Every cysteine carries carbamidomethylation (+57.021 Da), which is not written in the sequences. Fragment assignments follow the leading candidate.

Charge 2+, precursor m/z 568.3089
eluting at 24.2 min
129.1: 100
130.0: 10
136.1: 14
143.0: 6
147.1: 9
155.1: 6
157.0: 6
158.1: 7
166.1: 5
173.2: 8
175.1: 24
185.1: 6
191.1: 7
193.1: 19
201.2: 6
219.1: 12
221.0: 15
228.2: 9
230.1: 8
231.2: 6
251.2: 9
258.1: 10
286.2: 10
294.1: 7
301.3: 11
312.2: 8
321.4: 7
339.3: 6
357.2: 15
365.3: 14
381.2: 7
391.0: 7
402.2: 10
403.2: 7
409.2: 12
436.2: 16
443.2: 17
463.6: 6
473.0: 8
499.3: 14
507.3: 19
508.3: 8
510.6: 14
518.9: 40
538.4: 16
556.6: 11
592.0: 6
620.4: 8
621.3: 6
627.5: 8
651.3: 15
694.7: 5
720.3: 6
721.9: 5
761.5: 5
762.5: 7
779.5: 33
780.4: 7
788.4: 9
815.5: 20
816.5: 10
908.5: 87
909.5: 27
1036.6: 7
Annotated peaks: y1+ +R = 175.1 | y3+ +AY = 409.2 | y4+ +E = 538.4 | y5+ +I = 651.3 | y6+ +Q = 779.5 | y7+ +E = 908.5 | y8+ +K = 1036.6 | y8++ = 518.9 | b2+ +VK = 228.2 | b3+ +E = 357.2 | y1-NH3+ = 158.1 | y6-H2O+ = 761.5 | y6-NH3+ = 762.5 | b3-H2O+ = 339.3 | immonium Y = 136.1 | y7+ isotope = 909.5
Best match: VKEQIEAYR
Estimated probability: 0.99
PTMs: none | Elemental formula: C50H82N14O16 | Monoisotopic mass: 1134.6033 Da | Precursor mass error: -0.1 ppm | Intensity explained: 38% | Bonds covered: 7 of 8 | Protein match: ESX-1 secretion system protein EccA1 (eccA1, A0QNI9) | Position in protein: 300-308 | Neutral mass: 1134.603 Da

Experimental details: Sample from Mycolicibacterium smegmatis. Recorded for this sample: material: whole cells; medium: Middlebrook 7H9; time: mid-exponential phase (OD600 0.8); genotype: wild type. Protein digestion was performed with trypsin. Instrument of acquisition: Orbitrap Fusion. MS2 resolution: low (0.5 m/z tolerance).